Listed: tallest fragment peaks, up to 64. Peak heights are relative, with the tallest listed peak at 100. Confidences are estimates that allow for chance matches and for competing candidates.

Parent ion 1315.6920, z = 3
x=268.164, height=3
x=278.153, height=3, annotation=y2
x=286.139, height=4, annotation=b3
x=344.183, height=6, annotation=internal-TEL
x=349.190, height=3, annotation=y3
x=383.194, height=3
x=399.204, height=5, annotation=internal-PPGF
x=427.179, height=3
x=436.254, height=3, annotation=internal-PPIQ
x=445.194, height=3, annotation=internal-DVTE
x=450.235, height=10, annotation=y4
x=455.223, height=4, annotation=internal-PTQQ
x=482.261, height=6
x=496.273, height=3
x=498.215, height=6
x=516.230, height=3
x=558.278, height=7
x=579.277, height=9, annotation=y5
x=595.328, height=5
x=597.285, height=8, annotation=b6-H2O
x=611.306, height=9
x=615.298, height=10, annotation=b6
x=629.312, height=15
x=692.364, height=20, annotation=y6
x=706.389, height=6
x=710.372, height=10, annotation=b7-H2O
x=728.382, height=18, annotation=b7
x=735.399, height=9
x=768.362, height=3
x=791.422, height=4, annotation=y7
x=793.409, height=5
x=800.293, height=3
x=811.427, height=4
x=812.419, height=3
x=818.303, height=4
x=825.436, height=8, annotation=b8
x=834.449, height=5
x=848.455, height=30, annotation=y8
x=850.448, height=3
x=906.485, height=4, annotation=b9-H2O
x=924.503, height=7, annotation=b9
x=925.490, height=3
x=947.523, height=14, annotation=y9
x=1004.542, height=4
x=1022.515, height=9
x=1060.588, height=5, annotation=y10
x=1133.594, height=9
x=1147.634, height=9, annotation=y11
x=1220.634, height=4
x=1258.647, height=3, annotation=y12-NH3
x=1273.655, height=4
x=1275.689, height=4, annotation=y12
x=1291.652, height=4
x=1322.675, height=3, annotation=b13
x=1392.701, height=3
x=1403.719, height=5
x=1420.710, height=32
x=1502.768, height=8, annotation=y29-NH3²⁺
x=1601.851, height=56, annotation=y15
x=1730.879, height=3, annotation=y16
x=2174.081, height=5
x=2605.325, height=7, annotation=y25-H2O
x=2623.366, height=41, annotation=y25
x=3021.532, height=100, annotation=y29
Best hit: AVDVTELPVPPGFPPIQGLESAEPTQQSLVGVLETAMK
Confidence: high
Mods: none
Intensity explained: 69%
Bond coverage: 19 of 37
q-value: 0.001
Measured neutral mass: 3944.054 Da
Residues the ladder does not order: A1-D3, V4-E6, P10-F13, P14-A22, P24-Q26, M37-K38

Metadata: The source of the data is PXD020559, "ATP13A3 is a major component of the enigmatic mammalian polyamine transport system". Origin (species): Cricetulus griseus. Sample details: strain: CHO cells; material: cells; extract: membrane fraction. Protease used: trypsin. Data were collected on Q Exactive HF. Note that fragments of known charge are reported as if singly charged.